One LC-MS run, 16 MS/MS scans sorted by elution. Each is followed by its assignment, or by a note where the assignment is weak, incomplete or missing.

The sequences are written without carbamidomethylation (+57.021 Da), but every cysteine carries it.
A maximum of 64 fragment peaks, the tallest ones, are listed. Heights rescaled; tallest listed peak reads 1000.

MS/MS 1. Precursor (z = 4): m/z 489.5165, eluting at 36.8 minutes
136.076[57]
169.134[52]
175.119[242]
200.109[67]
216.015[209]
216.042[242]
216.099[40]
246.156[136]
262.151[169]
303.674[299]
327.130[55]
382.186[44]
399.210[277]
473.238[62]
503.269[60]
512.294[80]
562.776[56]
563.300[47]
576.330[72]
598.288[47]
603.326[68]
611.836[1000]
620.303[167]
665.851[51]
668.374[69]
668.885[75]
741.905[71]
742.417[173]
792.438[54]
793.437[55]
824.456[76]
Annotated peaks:
  175.119 y_1+ +R
  262.151 y_2+ +S
  399.210 y_3+ +H
  200.109 y_3++
  512.294 y_4+ +L
  611.836 y_10++
  668.374 y_11++ +I
  741.905 y_12++ +F
  792.438 y_13++ +T
  473.238 b_4+
  620.303 b_5+ +F
  382.186 y_3-NH3+
  603.326 y_10-NH3++
Best candidate: KNETFIPNRETLLHSR
Conf.: 99%
Modified residues: none; Calculated monoisotopic mass: 1954.0385 Da; Cleavages seen: 8 of 15; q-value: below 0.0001; Precursor neutral mass: 1954.037 Da

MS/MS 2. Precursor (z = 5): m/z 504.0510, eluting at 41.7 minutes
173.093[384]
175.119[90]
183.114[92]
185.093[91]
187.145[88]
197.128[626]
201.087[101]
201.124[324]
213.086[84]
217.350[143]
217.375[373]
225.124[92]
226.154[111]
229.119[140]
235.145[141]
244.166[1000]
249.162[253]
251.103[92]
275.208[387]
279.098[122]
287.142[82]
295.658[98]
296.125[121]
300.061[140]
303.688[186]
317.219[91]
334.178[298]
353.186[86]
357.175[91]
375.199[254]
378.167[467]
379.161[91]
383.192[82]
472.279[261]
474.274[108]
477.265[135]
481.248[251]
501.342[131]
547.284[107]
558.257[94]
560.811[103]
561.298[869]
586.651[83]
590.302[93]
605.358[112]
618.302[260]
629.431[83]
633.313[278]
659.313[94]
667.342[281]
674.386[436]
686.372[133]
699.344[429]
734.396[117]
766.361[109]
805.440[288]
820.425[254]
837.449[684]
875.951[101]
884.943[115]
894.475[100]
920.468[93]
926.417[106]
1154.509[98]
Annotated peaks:
  317.219 y_3+ +GIK
  501.342 y_5+ +LA
  629.431 y_6+ +K
  820.425 y_14++
  547.284 y_14+++
  884.943 y_15++ +E
  590.302 y_15+++
  920.468 y_16++ +A
  378.167 b_3+ +VYD
  875.951 y_15-H2O++
  558.257 b_5-H2O+
  659.313 b_6-H2O+
  235.145 a_2+
Best candidate: VYDPTTAESQEDREEHKLAGIK
Conf.: 90%
Modified residues: none; Calculated monoisotopic mass: 2515.2191 Da; Cleavages seen: 7 of 21; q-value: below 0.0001; Precursor neutral mass: 2515.219 Da

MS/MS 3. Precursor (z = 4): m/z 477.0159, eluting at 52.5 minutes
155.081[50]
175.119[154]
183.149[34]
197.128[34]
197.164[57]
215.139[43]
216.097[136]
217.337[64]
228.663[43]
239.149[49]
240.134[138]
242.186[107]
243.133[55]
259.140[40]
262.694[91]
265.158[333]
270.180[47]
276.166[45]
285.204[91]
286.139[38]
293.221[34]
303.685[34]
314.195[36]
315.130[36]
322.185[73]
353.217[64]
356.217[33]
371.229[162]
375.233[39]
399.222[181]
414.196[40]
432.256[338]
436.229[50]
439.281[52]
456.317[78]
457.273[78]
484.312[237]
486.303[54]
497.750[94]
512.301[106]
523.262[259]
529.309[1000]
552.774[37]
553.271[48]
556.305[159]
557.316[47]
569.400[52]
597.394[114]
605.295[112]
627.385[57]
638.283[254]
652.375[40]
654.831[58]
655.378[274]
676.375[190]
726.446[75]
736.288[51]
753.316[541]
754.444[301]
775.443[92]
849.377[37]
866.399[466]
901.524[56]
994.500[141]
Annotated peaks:
  529.309 y_10++
  605.295 b_5+
Best candidate: TFLENSVGEGNILLTAVK
Conf.: 45%
Alternatives: another sequence or form (55%)
Precursor neutral mass: 1904.034 Da
Probable second peptide in the scan: KLGQEVVFPGVTR (3+), giving y_1+ 175.119, b_2+ 242.186, y_2+ 276.166, y_3+ 375.233, y_4+ 432.256, b_5+ 556.305, b_6+ 655.378, y_6+ 676.375, b_7+ 754.444, y_7+ 775.443

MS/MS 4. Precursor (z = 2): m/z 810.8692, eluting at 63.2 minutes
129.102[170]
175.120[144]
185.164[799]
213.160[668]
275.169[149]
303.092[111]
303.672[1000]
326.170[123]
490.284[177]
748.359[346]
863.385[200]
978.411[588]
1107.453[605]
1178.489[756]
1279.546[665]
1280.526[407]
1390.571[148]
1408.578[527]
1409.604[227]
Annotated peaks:
  175.120 y_1+ +R
  748.359 y_6+
  863.385 y_7+ +D
  978.411 y_8+ +D
  1107.453 y_9+ +E
  1178.489 y_10+ +A
  1279.546 y_11+ +T
  1408.578 y_12+ +E
  213.160 b_2+ +VL
  1390.571 y_12-H2O+
  185.164 a_2+
Best candidate: VLETAEDDEEALMR
Conf.: 90%
Modified residues: none; Calculated monoisotopic mass: 1619.7349 Da; Cleavages seen: 8 of 13; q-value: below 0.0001; Precursor neutral mass: 1619.724 Da

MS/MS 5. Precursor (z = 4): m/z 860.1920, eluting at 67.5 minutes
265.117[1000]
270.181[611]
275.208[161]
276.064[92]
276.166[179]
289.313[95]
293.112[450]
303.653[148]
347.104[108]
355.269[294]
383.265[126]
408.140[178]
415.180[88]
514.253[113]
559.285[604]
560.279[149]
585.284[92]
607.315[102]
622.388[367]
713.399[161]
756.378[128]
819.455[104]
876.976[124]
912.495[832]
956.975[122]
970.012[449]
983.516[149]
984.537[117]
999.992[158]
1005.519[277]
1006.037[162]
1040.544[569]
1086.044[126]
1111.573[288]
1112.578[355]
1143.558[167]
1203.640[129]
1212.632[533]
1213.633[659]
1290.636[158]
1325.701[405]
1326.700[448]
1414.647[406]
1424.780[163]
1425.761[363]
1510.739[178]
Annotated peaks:
  275.208 y_2+ +KK
  622.388 y_5+ +YLA
  1203.640 y_10+
  1510.739 y_13+ +GYS
  999.992 y_19++
  1414.647 y_27++
  270.181 b_3+ +IVG
  383.265 b_4+ +I
  355.269 a_4+
Best candidate: IVGIVKPQEGTTSESSSAGVGYSHDLTDYLAKK
Conf.: 90%
Modified residues: none; Calculated monoisotopic mass: 3436.7362 Da; Cleavages seen: 8 of 32; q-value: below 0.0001; Precursor neutral mass: 3436.739 Da
Probable second peptide in the scan: YEDCADADLVVITAGAPQKPGETR (3+), giving y_2+ 276.166, b_2+ 293.112, b_3+ 408.140, y_5+ 559.285, y_8+ 912.495, y_10+ 1040.544, y_12+ 1212.632, y_14+ 1424.780

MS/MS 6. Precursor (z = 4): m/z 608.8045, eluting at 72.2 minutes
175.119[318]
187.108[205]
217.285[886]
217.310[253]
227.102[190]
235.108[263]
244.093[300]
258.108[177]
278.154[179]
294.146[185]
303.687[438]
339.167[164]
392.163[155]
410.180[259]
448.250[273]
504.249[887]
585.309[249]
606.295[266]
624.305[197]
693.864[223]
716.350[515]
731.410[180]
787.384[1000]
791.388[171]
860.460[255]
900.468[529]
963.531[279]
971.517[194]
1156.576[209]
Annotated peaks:
  175.119 y_1+ +R
  448.250 y_4+ +ATT
  585.309 y_5+ +H
  716.350 y_6+ +M
  787.384 y_7+ +A
  900.468 y_8+ +L
  971.517 y_9+ +A
  1156.576 y_11+ +AN
  258.108 b_3+ +AAD
Best candidate: AADFEKVGDLTEANALAMHATTR
Conf.: 90%
Modified residues: none; Calculated monoisotopic mass: 2431.1802 Da; Cleavages seen: 9 of 22; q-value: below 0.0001; Precursor neutral mass: 2431.189 Da

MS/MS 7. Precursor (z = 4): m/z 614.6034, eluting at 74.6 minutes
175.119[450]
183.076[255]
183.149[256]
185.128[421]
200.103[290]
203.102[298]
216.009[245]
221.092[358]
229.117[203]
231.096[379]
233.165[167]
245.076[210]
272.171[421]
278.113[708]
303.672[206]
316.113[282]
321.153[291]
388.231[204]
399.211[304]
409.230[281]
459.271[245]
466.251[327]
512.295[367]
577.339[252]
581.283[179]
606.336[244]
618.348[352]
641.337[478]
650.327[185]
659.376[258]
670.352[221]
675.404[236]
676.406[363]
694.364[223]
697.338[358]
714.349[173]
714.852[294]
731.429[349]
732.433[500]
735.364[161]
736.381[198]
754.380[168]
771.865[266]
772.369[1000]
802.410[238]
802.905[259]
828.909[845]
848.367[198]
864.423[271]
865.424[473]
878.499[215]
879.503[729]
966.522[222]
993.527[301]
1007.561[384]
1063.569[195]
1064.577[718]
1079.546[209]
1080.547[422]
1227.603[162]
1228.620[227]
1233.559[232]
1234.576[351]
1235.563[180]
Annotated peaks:
  675.404 y_6+
  966.522 y_9+ +GAY
  618.348 y_12++ +GLV
  577.339 b_5+
  676.406 b_6+ +V
  659.376 b_6-NH3+
Best candidate: KTAYIVITSDKGLVGAYNSTILK
Conf.: 60%
Alternatives: another sequence or form (40%)
Precursor neutral mass: 2454.384 Da
Probable second peptide in the scan: AIIDEAFSKEEFAAAAR (3+), giving y_1+ 175.119, b_2+ 185.128, y_4+ 388.231, y_5+ 459.271, y_6+ 606.336, y_8+ 864.423, y_10+ 1079.546

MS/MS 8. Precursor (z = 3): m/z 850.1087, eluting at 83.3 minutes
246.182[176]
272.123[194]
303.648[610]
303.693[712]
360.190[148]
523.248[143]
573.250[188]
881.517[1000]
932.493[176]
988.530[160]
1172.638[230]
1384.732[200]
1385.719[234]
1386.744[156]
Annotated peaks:
  246.182 y_2+ +VK
  881.517 y_7+
  988.530 y_17++
  272.123 b_3+ +DGV
  573.250 b_6+ +SDV
  360.190 internal-PVY
Best candidate: DGVSDVIKASDSTTYKPVYYIVK
Conf.: 60%
Alternatives: another sequence or form (40%)
Precursor neutral mass: 2547.304 Da

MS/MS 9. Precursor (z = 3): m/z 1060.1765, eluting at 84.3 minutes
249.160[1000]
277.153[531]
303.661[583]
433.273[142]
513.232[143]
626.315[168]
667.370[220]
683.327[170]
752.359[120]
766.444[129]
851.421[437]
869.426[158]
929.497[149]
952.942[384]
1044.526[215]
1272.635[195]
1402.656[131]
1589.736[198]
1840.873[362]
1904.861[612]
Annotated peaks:
  433.273 y_4+
  667.370 y_6+ +YA
  766.444 y_7+ +V
  929.497 y_8+ +Y
  1044.526 y_9+ +D
  1272.635 y_11+ +EV
  1904.861 y_17+
  952.942 y_17++
  277.153 b_2+ +IY
  1589.736 b_16+
  1840.873 y_17-CH4SO+
  249.160 a_2+
Best candidate: IYEPASGAELGSVPAM[+15.9949]STEEVDYVYASAKK
Conf.: 90%
Modified residues: oxidation on M16; Calculated monoisotopic mass: 3177.5064 Da; Cleavages seen: 9 of 29; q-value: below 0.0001; Precursor neutral mass: 3177.508 Da

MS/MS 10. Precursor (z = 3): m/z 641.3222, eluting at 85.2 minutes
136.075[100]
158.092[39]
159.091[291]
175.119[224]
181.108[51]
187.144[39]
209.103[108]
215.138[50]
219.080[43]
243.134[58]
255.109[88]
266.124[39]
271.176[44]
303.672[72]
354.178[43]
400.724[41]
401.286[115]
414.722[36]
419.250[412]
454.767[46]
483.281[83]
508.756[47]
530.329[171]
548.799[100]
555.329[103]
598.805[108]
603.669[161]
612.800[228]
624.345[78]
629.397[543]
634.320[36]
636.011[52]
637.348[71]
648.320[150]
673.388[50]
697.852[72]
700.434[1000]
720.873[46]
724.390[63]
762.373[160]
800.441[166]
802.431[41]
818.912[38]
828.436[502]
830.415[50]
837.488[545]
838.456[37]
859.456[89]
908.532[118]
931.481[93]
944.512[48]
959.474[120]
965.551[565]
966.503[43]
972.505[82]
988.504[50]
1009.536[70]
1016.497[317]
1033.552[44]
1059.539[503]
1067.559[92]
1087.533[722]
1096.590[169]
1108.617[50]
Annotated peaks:
  673.388 y_6+
  802.431 y_7+ +E
  859.456 y_8+ +G
Best candidate: QSNITSLTSMGEAVNELK
Conf.: 60%
Alternatives: STPEGARDYLVPSRMSR (5%); another sequence or form (35%)
The evidence is split between these peptides.
Precursor neutral mass: 1920.945 Da
Probable second peptide in the scan: DRVIASWMGAHAVELLR (3+), giving y_1+ 175.119, y_3+ 401.286, y_4+ 530.329, b_5+ 555.329, y_5+ 629.397, y_6+ 700.434, b_7+ 828.436, y_7+ 837.488, y_8+ 908.532, b_8+ 959.474, y_9+ 965.551, b_9+ 1016.497, b_10+ 1087.533, y_10+ 1096.590

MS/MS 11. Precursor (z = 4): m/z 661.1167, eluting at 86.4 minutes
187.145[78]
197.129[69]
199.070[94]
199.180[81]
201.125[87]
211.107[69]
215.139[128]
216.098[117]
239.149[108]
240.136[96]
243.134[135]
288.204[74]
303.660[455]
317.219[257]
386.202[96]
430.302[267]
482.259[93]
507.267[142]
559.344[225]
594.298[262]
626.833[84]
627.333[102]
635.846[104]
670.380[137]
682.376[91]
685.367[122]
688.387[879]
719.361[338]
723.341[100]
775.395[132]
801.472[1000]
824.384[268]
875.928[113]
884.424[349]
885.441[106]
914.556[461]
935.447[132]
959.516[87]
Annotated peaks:
  317.219 y_3+ +GIK
  430.302 y_4+ +L
  559.344 y_5+ +E
  688.387 y_6+ +E
  801.472 y_7+ +I
  914.556 y_8+ +L
  386.202 b_3+ +QKE
  635.846 b_12++
  670.380 y_6-H2O+
  239.149 b_2-H2O+
  240.136 b_2-NH3+
  482.259 b_4-NH3+
  682.376 b_6-NH3+
  626.833 b_12-H2O++
  627.333 b_12-NH3++
  187.145 internal-IT-CO
  197.129 internal-IT-H2O
  201.125 internal-TV
  215.139 internal-IT
  216.098 internal-SQ
  243.134 internal-EI
Best candidate: QKEITVSGNKNAIESQLIEELGIK
Conf.: 90%
Modified residues: none; Calculated monoisotopic mass: 2640.4334 Da; Cleavages seen: 8 of 23; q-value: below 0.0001; Precursor neutral mass: 2640.438 Da

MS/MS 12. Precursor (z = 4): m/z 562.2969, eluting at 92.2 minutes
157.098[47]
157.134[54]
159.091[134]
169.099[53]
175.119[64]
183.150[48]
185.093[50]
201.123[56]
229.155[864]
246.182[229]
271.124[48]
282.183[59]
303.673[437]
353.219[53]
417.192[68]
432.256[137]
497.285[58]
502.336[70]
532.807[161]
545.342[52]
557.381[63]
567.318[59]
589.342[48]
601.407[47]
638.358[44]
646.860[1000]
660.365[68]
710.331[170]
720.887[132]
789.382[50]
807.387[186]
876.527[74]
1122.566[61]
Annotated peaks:
  246.182 y_2+ +VK
  710.331 y_6+
  807.387 y_7+ +P
  417.192 b_3+ +MRE
  497.285 b_8++
  532.807 b_9++ +A
  589.342 b_10++ +L
  646.860 b_11++ +D
  229.155 y_2-NH3+
  789.382 y_7-H2O+
  271.124 b_2-NH3+
  638.358 b_11-NH3++
  157.098 internal-PS-CO
  185.093 internal-PS
Best candidate: MREPRPLIALDFPSFDDVK
Conf.: 90%
Modified residues: none; Calculated monoisotopic mass: 2245.1565 Da; Cleavages seen: 8 of 18; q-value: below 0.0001; Precursor neutral mass: 2245.158 Da

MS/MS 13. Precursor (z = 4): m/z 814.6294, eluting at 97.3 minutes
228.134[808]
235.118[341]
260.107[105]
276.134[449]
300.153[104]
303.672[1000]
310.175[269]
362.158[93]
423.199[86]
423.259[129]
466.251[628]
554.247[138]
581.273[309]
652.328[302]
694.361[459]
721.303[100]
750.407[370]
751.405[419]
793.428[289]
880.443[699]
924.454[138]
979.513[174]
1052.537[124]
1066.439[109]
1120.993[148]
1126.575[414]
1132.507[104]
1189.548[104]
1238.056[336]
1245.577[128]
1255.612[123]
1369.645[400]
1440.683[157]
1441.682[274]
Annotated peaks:
  310.175 y_2+ +YK
  423.259 y_3+ +L
  652.328 y_5+ +ND
  751.405 y_6+ +V
  880.443 y_7+ +E
  979.513 y_8+ +V
  1126.575 y_9+ +F
  1255.612 y_10+ +E
  1369.645 y_11+ +N
  1440.683 y_12+ +A
  1120.993 y_19++
  1189.548 y_20++ +H
  1238.056 y_21++ +P
  228.134 b_3+ +GVA
  235.118 internal-PH
  260.107 internal-GAM
  276.134 internal-AFG
  423.199 internal-PHST
  1441.682 y_12+ isotope
Best candidate: GVAFGAMFPHSTDTMHQANEFVEVNDLYK
Conf.: 99%
Modified residues: none; Calculated monoisotopic mass: 3254.4801 Da; Cleavages seen: 14 of 28; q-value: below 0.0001; Precursor neutral mass: 3254.488 Da

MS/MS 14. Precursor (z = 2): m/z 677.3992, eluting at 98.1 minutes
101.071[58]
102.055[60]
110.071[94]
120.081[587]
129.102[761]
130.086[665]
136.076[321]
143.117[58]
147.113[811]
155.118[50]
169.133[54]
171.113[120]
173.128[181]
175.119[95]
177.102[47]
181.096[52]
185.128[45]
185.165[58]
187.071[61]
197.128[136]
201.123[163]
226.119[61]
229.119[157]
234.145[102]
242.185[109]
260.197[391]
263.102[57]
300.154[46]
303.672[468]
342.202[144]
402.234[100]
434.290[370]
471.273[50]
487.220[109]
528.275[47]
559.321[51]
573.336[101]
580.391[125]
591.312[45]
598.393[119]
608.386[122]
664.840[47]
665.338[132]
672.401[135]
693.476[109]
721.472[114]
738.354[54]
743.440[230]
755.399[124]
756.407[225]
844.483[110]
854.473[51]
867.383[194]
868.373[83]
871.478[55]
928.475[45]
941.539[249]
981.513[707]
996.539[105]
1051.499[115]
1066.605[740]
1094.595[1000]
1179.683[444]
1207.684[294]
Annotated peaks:
  147.113 y_1+ +K
  260.197 y_2+ +I
  598.393 y_6+
  434.290 y_8++ +LR
  487.220 b_4+
  756.407 b_6+ +LR
  981.513 b_9+ +PAG
  1094.595 b_10+ +I
  1207.684 b_11+ +I
  129.102 y_1-H2O+
  130.086 y_1-NH3+
  242.185 y_2-H2O+
  197.128 a_2+
  1066.605 a_10+
  1179.683 a_11+
  143.117 internal-GI-CO
  171.113 internal-GI
  226.119 internal-PAG
  263.102 internal-FD
  101.071 imm. Q
  120.081 imm. F
Best candidate: [-17.0265]-QIFDLRPAGIIK
Conf.: 90%
Modified residues: cyclisation to pyroglutamate on the N-terminus; Calculated monoisotopic mass: 1352.7816 Da; Cleavages seen: 5 of 11; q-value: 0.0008; Precursor neutral mass: 1352.784 Da
Probable second peptide in the scan: IDLIATGFGEAPTAVNQAIK (3+), giving b_2+ 229.119, b_3+ 342.202, y_5+ 573.336, y_6+ 672.401, y_7+ 743.440, y_8+ 844.483, y_9+ 941.539

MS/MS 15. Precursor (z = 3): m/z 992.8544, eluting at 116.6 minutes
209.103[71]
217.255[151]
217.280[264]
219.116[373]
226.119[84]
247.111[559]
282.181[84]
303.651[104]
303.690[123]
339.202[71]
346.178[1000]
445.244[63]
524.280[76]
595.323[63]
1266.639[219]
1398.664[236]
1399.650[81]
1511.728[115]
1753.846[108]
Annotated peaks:
  1398.664 y_11+
  1753.846 y_14+ +NQI
  1266.639 y_22++
  247.111 b_2+ +M[+15.9949]V
  346.178 b_3+ +V
  445.244 b_4+ +V
  524.280 b_5-H2O+
  219.116 a_2+
  339.202 internal-PQL
Best candidate: M[+15.9949]VVVPQLGQAAINQISLEEMKEYLEK
Conf.: 60%
Alternatives: another sequence or form (40%)
Precursor neutral mass: 2975.541 Da

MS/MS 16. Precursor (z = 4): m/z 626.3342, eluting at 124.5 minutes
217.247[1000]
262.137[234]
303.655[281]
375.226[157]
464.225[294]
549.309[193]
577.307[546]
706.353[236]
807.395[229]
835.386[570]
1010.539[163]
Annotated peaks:
  262.137 y_2+ +DK
  375.226 y_3+ +L
  1010.539 y_8+
  464.225 b_4+
  577.307 b_5+ +I
  706.353 b_6+ +E
  835.386 b_7+ +E
  549.309 a_5+
  807.395 a_7+
Best candidate: RGYSIEELSDLTKIDLFFLDK
Conf.: 90%
Modified residues: none; Calculated monoisotopic mass: 2501.3054 Da; Cleavages seen: 7 of 20; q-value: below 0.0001; Precursor neutral mass: 2501.308 Da

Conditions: The sample material stems from Streptococcus mutans serotype C. Recorded for this sample: material: cytoplasmic membrane; medium: Terleckyj defined medium; genotype: wild type. The digest was prepared with trypsin. Instrument used: Q Exactive HF.